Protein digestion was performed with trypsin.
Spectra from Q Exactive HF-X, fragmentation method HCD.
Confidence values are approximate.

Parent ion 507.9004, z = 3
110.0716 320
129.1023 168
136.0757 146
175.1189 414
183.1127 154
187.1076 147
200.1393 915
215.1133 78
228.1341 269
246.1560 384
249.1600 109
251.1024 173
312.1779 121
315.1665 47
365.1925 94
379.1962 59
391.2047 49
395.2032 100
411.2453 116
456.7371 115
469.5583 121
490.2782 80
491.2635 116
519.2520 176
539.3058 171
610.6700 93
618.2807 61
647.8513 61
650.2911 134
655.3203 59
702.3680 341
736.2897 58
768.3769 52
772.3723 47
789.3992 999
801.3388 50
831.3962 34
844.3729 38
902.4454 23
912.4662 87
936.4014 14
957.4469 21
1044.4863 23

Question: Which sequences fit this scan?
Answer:
1) DPGAHSLGHMGTDAR: high, 99%

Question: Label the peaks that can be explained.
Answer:
imm. H: 110.0716
y1: 175.1189
y2: 246.1560
internal HSLG: 395.2032
y14(3+): 469.5583
y5: 519.2520
y12-17(2+): 618.2807
y6: 650.2911
y8: 844.3729
y10: 1044.4863
Likely interfering peptide: NLSYQVHR (2+, m/z 508.77): b2 228.1341, y2 312.1779, b3 315.1665, y3 411.2453, y4 539.3058, y5 702.3680, y6 789.3992